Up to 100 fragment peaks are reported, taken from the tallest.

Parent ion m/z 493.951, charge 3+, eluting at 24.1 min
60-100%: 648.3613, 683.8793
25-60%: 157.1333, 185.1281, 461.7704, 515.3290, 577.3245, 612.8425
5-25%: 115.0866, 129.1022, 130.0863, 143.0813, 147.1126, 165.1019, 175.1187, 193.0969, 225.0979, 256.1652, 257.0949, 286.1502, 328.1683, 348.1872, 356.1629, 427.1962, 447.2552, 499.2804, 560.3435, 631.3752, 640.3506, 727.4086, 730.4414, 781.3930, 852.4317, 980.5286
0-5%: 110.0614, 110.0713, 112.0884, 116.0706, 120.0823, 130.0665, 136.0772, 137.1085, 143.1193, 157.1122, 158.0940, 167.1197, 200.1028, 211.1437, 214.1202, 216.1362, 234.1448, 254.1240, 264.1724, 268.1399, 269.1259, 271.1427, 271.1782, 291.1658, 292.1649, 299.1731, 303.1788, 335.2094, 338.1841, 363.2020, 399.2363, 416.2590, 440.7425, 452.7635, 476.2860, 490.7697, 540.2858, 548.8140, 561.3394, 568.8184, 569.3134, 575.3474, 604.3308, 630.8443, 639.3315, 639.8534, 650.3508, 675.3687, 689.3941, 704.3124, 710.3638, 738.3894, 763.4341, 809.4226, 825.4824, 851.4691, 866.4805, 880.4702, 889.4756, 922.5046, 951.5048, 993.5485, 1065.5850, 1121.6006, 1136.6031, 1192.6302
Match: IAAAGVNRPDVLQR (firm)
PTMs: none
Chemical formula: C63H110N22O19
Matched intensity: 63%
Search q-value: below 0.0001
Neutral mass: 1478.831 Da
Residues the ladder does not order: N7-R8, P9-D10
Fragment annotation: 648.3613 = y12^2+, 683.8793 = y13^2+, 185.1281 = b2, 157.1333 = a2, 577.3245 = y10^2+, 612.8425 = y11^2+, 515.3290 = y4, 175.1187 = y1, 727.4086 = y6, 256.1652 = b3, 980.5286 = y8-NH3, 115.0866 = AA-CO internal, 143.0813 = AA internal, 499.2804 = y8^2+, 640.3506 = y12-NH3^2+ iso1, 286.1502 = y2-NH3, 639.8534 = y12-NH3^2+, 548.8140 = y9^2+, 200.1028 = AAG internal, 675.3687 = y13-NH3^2+, 416.2590 = y3, 112.0884 = imm(R-NH3), 604.3308 = y11-NH3^2+, 490.7697 = y8-NH3^2+, 158.0940 = y1-NH3, 866.4805 = y7-NH3, 214.1202 = VN internal, 303.1788 = y2, 399.2363 = y3-NH3, 299.1731 = AAGV internal, 167.1197 = b2-H2O

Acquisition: Digestion protease: trypsin. Run on Q Exactive, fragmented with HCD.